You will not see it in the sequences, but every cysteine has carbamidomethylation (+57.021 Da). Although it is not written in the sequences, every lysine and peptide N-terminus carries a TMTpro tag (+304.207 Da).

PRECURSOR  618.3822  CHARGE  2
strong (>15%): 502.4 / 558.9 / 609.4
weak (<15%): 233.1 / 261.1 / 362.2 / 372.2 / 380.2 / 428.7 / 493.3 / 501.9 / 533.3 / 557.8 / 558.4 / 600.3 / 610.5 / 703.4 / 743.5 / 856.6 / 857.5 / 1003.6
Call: DIPIIFLT [99%]
Mods: only the fixed ones
Elemental formula: C54[13C]7H99N9[15N]2O15
Monoisotopic mass: 1234.7498 Da
Error: +0.1 ppm
Intensity explained: 43%
Backbone bonds with an ion: 4 of 7
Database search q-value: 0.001
Termini: one end was not made by the enzyme
Explained peaks:
- y2, 233.1
- y3-18, 362.2
- y3, 380.2
- y4, 493.3
- b2, 533.3
- parent-18^2, 609.4
- b4, 743.5
- b5, 856.6
- b5+i, 857.5
- b6, 1003.6

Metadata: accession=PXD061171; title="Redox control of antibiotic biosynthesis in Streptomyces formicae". The sample derives from Streptomyces formicae. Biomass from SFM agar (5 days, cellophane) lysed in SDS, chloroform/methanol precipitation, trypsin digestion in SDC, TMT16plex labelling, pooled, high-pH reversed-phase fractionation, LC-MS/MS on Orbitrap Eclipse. Experimental condition: material: whole-cell biomass; medium: SFM agar; time: 5 days growth. Enzyme: trypsin. The measurements used Orbitrap Eclipse as the mass spectrometer and CID for fragmentation. MS2 resolution: low (0.5 m/z tolerance).